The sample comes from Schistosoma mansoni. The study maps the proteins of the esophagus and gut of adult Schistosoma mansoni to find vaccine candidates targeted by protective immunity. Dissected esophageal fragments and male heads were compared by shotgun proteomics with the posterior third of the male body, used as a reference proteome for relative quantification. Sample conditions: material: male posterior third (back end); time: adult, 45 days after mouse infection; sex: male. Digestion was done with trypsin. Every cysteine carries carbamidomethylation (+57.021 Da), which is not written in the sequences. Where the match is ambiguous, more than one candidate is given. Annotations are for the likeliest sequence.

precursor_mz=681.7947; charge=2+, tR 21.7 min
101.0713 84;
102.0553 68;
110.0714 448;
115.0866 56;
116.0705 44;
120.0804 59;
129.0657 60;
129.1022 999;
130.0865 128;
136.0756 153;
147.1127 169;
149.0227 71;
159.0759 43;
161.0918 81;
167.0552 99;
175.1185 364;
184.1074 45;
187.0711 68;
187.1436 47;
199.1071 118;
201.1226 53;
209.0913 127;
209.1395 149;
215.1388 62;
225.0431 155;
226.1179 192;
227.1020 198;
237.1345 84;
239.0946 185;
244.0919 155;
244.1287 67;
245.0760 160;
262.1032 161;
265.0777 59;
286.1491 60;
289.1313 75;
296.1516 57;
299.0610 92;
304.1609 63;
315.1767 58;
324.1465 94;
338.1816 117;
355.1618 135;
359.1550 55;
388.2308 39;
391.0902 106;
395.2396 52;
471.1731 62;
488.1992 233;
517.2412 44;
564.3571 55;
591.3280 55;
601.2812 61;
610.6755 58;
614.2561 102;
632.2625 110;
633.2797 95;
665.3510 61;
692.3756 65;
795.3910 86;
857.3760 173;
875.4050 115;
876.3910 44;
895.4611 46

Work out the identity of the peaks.
262.10 [y2 +QD], 488.20 [y4 +PE], 601.28 [y5 +L], 244.13 [b2 +DK], 359.16 [b3 +D], 244.09 [y2-H2O], 245.08 [y2-NH3], 471.17 [y4-NH3], 226.12 [b2-H2O], 227.10 [b2-NH3], 857.38 [b7-H2O], 355.16 [internal PEQ], 391.09 [internal DDC], 517.24 [internal DCKL], 101.07 [Q immonium], 102.06 [E immonium]

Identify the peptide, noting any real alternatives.
DKDDCKLPEQD [0.98]

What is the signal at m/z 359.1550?
m/z: 359.1550 | Ion: b3 | Description: the first 3 residues (DKD), charge 1+

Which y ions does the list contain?
y2, y4 and y5.

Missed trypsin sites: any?
2 found, after K2 and K6.

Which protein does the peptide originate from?
Sulfhydryl oxidase (A0A3Q0KJX9), residues 158 to 168.